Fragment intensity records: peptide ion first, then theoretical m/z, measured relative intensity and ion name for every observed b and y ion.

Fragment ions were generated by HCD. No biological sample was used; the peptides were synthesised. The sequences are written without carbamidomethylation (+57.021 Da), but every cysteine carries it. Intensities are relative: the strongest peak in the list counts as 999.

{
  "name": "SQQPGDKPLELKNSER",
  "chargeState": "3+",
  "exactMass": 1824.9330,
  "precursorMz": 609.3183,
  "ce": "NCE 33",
  "Mz": [175.12, 216.10, 304.16, 317.17, 344.16, 373.71, 391.19, 438.23, 494.77, 505.24, 543.30, 607.35, 633.33, 664.86, 693.37, 741.90, 746.42, 805.93, 875.46, 988.54, 1080.53, 1085.59, 1213.69, 1385.74],
  "abundance": [46, 378, 4, 14, 104, 42, 22, 5, 6, 97, 62, 156, 64, 25, 77, 999, 61, 31, 37, 20, 4, 238, 10, 7],
  "annotation": ["y1+", "b2+", "y2+", "y5++", "b3+", "y6++", "y3+", "y7++", "y8++", "y4+", "y9++", "y10++", "y5+", "y11++", "y12++", "y13++", "y6+", "y14++", "y7+", "y8+", "b10+", "y9+", "y10+", "y12+"]
}

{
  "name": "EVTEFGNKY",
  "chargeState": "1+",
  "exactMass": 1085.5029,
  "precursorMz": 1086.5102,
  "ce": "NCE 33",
  "Mz": [229.12, 310.18, 330.17, 424.22, 459.21, 481.24, 606.28, 628.31, 663.30, 757.35, 777.34, 858.40, 905.44, 957.47],
  "abundance": [392, 633, 345, 387, 602, 702, 174, 999, 124, 243, 61, 529, 87, 71],
  "annotation": ["b2+", "y2+", "b3+", "y3+", "b4+", "y4+", "b5+", "y5+", "b6+", "y6+", "b7+", "y7+", "b8+", "y8+"]
}

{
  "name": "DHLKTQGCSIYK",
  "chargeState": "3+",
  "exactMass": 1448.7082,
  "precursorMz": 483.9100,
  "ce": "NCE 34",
  "Mz": [147.11, 212.13, 253.09, 310.18, 366.18, 423.26, 470.72, 510.29, 514.23, 542.78, 570.78, 599.32, 652.31, 670.32, 727.34, 855.40, 956.45, 1027.46],
  "abundance": [775, 37, 999, 538, 345, 82, 114, 141, 408, 206, 63, 275, 82, 115, 424, 58, 244, 79],
  "annotation": ["y1+", "y3++", "b2+", "y2+", "b3+", "y3+", "b8++", "y4+", "b9++", "y9++", "b10++", "y10++", "b11++", "y5+", "y6+", "y7+", "y8+", "b9+"]
}

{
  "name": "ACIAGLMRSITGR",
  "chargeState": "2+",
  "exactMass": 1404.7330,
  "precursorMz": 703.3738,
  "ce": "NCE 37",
  "Mz": [175.12, 232.08, 232.14, 345.16, 467.27, 473.22, 533.30, 587.84, 667.86, 873.44, 1231.63],
  "abundance": [610, 999, 100, 253, 50, 59, 153, 76, 55, 61, 81],
  "annotation": ["y1+", "b2+", "y2+", "b3+", "y8++", "b5+", "y5+", "y11++", "y12++", "b8+", "b12+"]
}

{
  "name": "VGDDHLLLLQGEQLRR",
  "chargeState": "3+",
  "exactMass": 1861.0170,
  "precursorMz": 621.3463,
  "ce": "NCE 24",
  "Mz": [157.10, 175.12, 272.12, 286.68, 379.72, 387.15, 443.75, 500.29, 524.21, 552.81, 556.83, 581.32, 613.37, 637.29, 645.84, 669.91, 738.44, 750.38, 758.43, 795.96, 844.46, 853.47, 863.46, 881.98, 1290.67],
  "abundance": [118, 143, 95, 121, 23, 181, 57, 143, 242, 30, 261, 27, 999, 251, 25, 845, 507, 102, 21, 242, 114, 380, 80, 666, 25],
  "annotation": ["b2+", "y1+", "b3+", "y4++", "y6++", "b4+", "y7++", "y8++", "b5+", "b10++", "y9++", "b11++", "y10++", "b6+", "b12++", "y11++", "y12++", "b7+", "y6+", "y13++", "b15++", "y14++", "b8+", "y15++", "b12+"]
}

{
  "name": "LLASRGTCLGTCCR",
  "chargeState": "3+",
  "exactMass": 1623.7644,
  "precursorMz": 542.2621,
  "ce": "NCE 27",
  "Mz": [227.18, 298.21, 298.62, 327.13, 383.67, 430.23, 463.69, 495.18, 596.23, 620.77, 653.25, 664.29, 699.81, 756.35, 766.33, 859.45, 926.36, 972.53, 1029.55, 1084.43],
  "abundance": [93, 4, 8, 4, 4, 4, 3, 24, 26, 4, 111, 66, 999, 222, 23, 31, 4, 8, 3, 5],
  "annotation": ["b2+", "b3+", "y4++", "y5++", "y6++", "b8++", "y7++", "y3+", "y4+", "y10++", "y5+", "y11++", "y12++", "y13++", "y6+", "b8+", "y7+", "b9+", "b10+", "y9+"]
}

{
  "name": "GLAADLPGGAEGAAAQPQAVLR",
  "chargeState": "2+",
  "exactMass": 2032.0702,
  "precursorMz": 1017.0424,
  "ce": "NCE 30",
  "Mz": [171.11, 175.12, 242.15, 288.20, 313.19, 387.27, 428.21, 458.31, 541.30, 541.31, 586.37, 638.35, 683.42, 695.37, 746.90, 752.39, 823.43, 882.52, 953.55, 1024.59, 1081.61, 1210.65, 1281.69, 1338.71, 1350.66, 1395.73, 1492.79],
  "abundance": [40, 84, 109, 75, 56, 46, 229, 44, 196, 196, 11, 14, 582, 9, 522, 21, 21, 191, 221, 57, 264, 142, 51, 71, 10, 87, 999],
  "annotation": ["b2+", "y1+", "b3+", "y2+", "b4+", "y3+", "b5+", "y4+", "b6+", "y11++", "y5+", "b7+", "y6+", "b8+", "y16++", "b9+", "b10+", "y8+", "y9+", "y10+", "y11+", "y12+", "y13+", "y14+", "b16+", "y15+", "y16+"]
}

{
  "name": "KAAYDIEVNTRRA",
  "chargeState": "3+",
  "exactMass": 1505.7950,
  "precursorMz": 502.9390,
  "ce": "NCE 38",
  "Mz": [200.14, 246.16, 252.16, 271.18, 309.18, 358.71, 402.26, 423.23, 434.24, 479.78, 537.29, 549.27, 617.35, 618.82, 631.33, 654.34, 662.35, 689.86, 716.42, 791.39, 845.46, 958.54, 1073.57, 1236.63],
  "abundance": [38, 40, 6, 17, 7, 209, 6, 40, 5, 635, 153, 28, 19, 439, 11, 999, 15, 925, 28, 9, 26, 12, 19, 5],
  "annotation": ["b2+", "y2+", "y4++", "b3+", "y5++", "y6++", "y3+", "y7++", "b4+", "y8++", "y9++", "b5+", "y5+", "y10++", "b11++", "y11++", "b6+", "y12++", "y6+", "b7+", "y7+", "y8+", "y9+", "y10+"]
}

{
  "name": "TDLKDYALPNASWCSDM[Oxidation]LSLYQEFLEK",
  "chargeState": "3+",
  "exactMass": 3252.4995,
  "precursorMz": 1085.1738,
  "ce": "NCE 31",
  "Mz": [147.11, 217.08, 276.16, 330.17, 389.24, 458.26, 509.27, 536.31, 573.29, 601.81, 665.35, 736.35, 738.36, 793.41, 807.39, 889.90, 920.47, 956.47, 982.94, 1017.53, 1069.56, 1131.57, 1156.59, 1167.52, 1202.61, 1224.07, 1269.67, 1289.64, 1416.71, 1475.72, 1531.73, 1618.77, 1778.80],
  "abundance": [124, 69, 210, 58, 280, 58, 38, 336, 241, 61, 266, 163, 28, 283, 312, 23, 999, 496, 27, 26, 240, 48, 656, 231, 70, 29, 199, 118, 79, 32, 71, 142, 91],
  "annotation": ["y1+", "b2+", "y2+", "b3+", "y3+", "b4+", "b9++", "y4+", "b5+", "b11++", "y5+", "b6+", "b13++", "y6+", "b7+", "y14++", "b8+", "y7+", "y15++", "b9+", "y8+", "b10+", "y9+", "y19++", "b11+", "y20++", "y10+", "b12+", "y11+", "b13+", "y12+", "y13+", "y14+"]
}

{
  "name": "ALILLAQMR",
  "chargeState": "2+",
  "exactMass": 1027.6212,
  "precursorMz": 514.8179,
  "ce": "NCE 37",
  "Mz": [175.12, 185.13, 298.21, 306.16, 411.30, 434.22, 505.26, 618.34, 731.42, 844.51],
  "abundance": [313, 616, 379, 71, 58, 139, 639, 889, 999, 409],
  "annotation": ["y1+", "b2+", "b3+", "y2+", "b4+", "y3+", "y4+", "y5+", "y6+", "y7+"]
}

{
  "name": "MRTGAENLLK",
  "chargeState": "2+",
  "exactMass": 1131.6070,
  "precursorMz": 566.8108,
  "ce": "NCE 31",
  "Mz": [147.11, 260.20, 288.15, 373.28, 380.67, 437.22, 493.76, 646.30, 760.34, 873.42, 986.51],
  "abundance": [569, 317, 31, 60, 212, 162, 31, 193, 773, 999, 528],
  "annotation": ["y1+", "y2+", "b2+", "y3+", "b7++", "b8++", "b9++", "b6+", "b7+", "b8+", "b9+"]
}

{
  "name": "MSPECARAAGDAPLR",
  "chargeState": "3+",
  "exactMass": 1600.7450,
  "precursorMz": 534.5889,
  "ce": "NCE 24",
  "Mz": [175.12, 219.08, 385.26, 456.29, 463.76, 499.28, 579.30, 628.34, 643.82, 692.34, 699.38, 735.86, 770.42],
  "abundance": [11, 170, 7, 49, 6, 23, 85, 16, 70, 999, 6, 295, 5],
  "annotation": ["y1+", "b2+", "y3+", "y4+", "y9++", "y10++", "y11++", "y6+", "y12++", "y13++", "y7+", "y14++", "y8+"]
}

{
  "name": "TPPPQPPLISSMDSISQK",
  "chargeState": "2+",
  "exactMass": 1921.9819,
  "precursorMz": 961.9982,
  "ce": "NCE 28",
  "Mz": [147.11, 199.11, 275.17, 296.16, 362.20, 521.27, 562.32, 701.87, 808.39, 814.42, 862.95, 911.47, 941.55, 982.45, 1028.58, 1305.67, 1402.72, 1627.84, 1724.89],
  "abundance": [12, 115, 12, 47, 65, 112, 43, 49, 9, 24, 999, 187, 9, 26, 9, 13, 168, 32, 59],
  "annotation": ["y1+", "b2+", "y2+", "b3+", "y3+", "b5+", "y5+", "y13++", "y7+", "y15++", "y16++", "y17++", "b9+", "y9+", "b10+", "y12+", "y13+", "y15+", "y16+"]
}

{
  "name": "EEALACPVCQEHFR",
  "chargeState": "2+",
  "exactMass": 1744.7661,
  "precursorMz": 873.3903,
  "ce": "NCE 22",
  "Mz": [175.12, 259.09, 322.19, 330.13, 443.21, 459.25, 514.25, 536.75, 588.29, 616.77, 652.29, 674.28, 708.83, 716.35, 744.35, 808.87, 870.40, 876.38, 975.45, 1072.50, 1232.53, 1287.53, 1303.57, 1416.65, 1424.59, 1571.66],
  "abundance": [43, 21, 59, 180, 102, 72, 171, 63, 43, 275, 169, 184, 201, 48, 272, 44, 18, 151, 19, 999, 551, 20, 347, 39, 23, 39],
  "annotation": ["y1+", "b2+", "y2+", "b3+", "b4+", "y3+", "b5+", "y8++", "y4+", "y9++", "y10++", "b6+", "y11++", "y5+", "y12++", "y13++", "b8+", "y6+", "y7+", "y8+", "y9+", "b11+", "y10+", "y11+", "b12+", "b13+"]
}